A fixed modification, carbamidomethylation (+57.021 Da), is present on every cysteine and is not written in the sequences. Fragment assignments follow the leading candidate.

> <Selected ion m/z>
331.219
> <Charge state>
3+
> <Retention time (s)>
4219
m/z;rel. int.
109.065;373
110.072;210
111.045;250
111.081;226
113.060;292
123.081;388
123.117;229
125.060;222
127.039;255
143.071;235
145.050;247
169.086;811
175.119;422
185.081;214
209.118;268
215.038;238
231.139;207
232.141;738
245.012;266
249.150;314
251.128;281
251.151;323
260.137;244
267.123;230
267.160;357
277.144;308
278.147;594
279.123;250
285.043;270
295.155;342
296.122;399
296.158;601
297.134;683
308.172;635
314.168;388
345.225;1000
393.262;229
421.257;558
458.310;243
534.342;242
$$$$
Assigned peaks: immonium H (110.072) | y1 (175.119) | y2 (232.141) | b2 (251.151) | b3 (308.172) | y3 (345.225) | a4 (393.262) | b4 (421.257) | y4 (458.310) | b5 (534.342)
Possible identities:
- IHGLILLGR | 99%
PTMs: none
Monoisotopic mass: 990.6338 Da
Explained intensity: 32%
Bond coverage: 7 of 8
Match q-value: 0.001
Protein: E3 ubiquitin-protein ligase HERC2 (HERC2, O95714)
Residues: 2904-2912
Taxon: Homo sapiens
Residues the ladder does not order: I1-H2

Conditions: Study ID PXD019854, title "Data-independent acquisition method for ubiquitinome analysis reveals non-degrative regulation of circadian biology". Sample species: Homo sapiens. The study develops a data-independent acquisition workflow for antibody-enriched diGly (ubiquitin remnant) peptides and applies it to TNF signaling and the circadian ubiquitinome in human cell lines. Protein cleavage by trypsin. The fragmentation method was HCD, and the measurements were made on Q Exactive.